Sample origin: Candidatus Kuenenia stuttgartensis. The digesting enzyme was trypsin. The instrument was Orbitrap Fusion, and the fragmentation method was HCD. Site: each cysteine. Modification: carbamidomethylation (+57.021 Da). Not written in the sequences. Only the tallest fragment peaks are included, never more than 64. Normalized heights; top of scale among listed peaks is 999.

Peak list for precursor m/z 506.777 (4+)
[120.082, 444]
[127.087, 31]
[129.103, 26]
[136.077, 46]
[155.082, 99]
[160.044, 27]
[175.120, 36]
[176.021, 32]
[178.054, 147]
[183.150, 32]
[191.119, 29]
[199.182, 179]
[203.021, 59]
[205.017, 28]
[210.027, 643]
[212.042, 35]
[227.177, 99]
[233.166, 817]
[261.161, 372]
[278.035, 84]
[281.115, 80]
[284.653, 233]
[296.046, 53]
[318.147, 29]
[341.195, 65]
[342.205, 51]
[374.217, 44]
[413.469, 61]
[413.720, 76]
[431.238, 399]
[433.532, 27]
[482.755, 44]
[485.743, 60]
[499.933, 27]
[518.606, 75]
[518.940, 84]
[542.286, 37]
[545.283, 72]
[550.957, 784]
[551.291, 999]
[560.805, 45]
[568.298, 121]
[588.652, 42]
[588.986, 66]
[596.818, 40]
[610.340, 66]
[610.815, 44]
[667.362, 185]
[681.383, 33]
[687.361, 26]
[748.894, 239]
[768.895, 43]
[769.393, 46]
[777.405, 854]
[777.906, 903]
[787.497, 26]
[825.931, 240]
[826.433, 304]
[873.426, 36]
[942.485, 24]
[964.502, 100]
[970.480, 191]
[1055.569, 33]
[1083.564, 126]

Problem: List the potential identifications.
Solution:
#1 FILPGYNVRPGEIHGAAGR 99%

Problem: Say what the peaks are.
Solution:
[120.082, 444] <imm(F)>
[127.087, 31] <int PG-CO>
[129.103, 26] <?>
[136.077, 46] <imm(Y)>
[155.082, 99] <int PG>
[160.044, 27] <?>
[175.120, 36] <y1>
[176.021, 32] <?>
[178.054, 147] <?>
[183.150, 32] <?>
[191.119, 29] <?>
[199.182, 179] <int IL-CO>
[203.021, 59] <?>
[205.017, 28] <?>
[210.027, 643] <?>
[212.042, 35] <?>
[227.177, 99] <int IL>
[233.166, 817] <a2>
[261.161, 372] <b2>
[278.035, 84] <?>
[281.115, 80] <?>
[284.653, 233] <y6++>
[296.046, 53] <?>
[318.147, 29] <int PGY>
[341.195, 65] <y7++>
[342.205, 51] <?>
[374.217, 44] <y4>
[413.469, 61] <y16++++>
[413.720, 76] <y16++++ 13C>
[431.238, 399] <y5>
[433.532, 27] <?>
[482.755, 44] <y10++>
[485.743, 60] <?>
[499.933, 27] <?>
[518.606, 75] <y15+++>
[518.940, 84] <y15+++ 13C>
[542.286, 37] <?>
[545.283, 72] <?>
[550.957, 784] <?>
[551.291, 999] <?>
[560.805, 45] <y11++>
[568.298, 121] <y6>
[588.652, 42] <y17+++>
[588.986, 66] <y17+++ 13C>
[596.818, 40] <?>
[610.340, 66] <y12++>
[610.815, 44] <?>
[667.362, 185] <y13++>
[681.383, 33] <y7>
[687.361, 26] <int PGYNVR>
[748.894, 239] <y14++>
[768.895, 43] <y15-NH3++>
[769.393, 46] <y15-NH3++ 13C>
[777.405, 854] <y15++>
[777.906, 903] <y15++ 13C>
[787.497, 26] <?>
[825.931, 240] <?>
[826.433, 304] <?>
[873.426, 36] <?>
[942.485, 24] <?>
[964.502, 100] <y10>
[970.480, 191] <?>
[1055.569, 33] <?>
[1083.564, 126] <?>